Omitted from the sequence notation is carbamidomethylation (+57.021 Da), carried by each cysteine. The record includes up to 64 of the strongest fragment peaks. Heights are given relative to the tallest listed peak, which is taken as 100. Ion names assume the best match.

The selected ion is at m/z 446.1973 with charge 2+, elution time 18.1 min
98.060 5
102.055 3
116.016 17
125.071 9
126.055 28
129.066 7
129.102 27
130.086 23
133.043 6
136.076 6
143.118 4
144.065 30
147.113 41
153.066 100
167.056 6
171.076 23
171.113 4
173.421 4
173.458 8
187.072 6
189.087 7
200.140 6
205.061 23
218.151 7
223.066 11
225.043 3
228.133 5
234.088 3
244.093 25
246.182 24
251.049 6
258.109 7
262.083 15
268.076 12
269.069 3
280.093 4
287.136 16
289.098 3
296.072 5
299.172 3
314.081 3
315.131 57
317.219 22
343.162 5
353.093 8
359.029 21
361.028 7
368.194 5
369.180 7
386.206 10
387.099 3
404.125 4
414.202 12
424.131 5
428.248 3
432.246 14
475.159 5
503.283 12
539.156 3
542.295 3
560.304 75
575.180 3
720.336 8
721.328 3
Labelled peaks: imm. E (102.06), y1-18 (129.10), y1-17 (130.09), imm. C(cam) (133.04), a1 (144.07), y1 (147.11), GAD internal (244.09), y2 (246.18), ADA internal (258.11), CGA internal (289.10), b2-18 (314.08), GADA internal (315.13), y3 (317.22), CGAD internal (404.13), y4 (432.25), y5 (503.28), y6-18 (542.30), y6 (560.30), b5 (575.18), y7 (720.34)
Likeliest peptide: [Acetyl]-ECGADAVK
Estimated confidence: 85%
Other candidates: another sequence or form (15%)
Modifications: acetylation on the N-terminus
Precursor error: -0.4 ppm
Cleavages seen: 7 of 7
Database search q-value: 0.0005
Protein match: Pseudaminic acid synthase (pseI, D5RFF8)
Position in protein: 197-204

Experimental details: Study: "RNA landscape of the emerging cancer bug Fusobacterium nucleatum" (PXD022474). The biological material was derived from Fusobacterium nucleatum subsp. nucleatum ATCC 23726. Experimental condition: strain: ATCC 23726. enzyme=trypsin. Peptides were fragmented with HCD and the spectra were recorded on Orbitrap Fusion.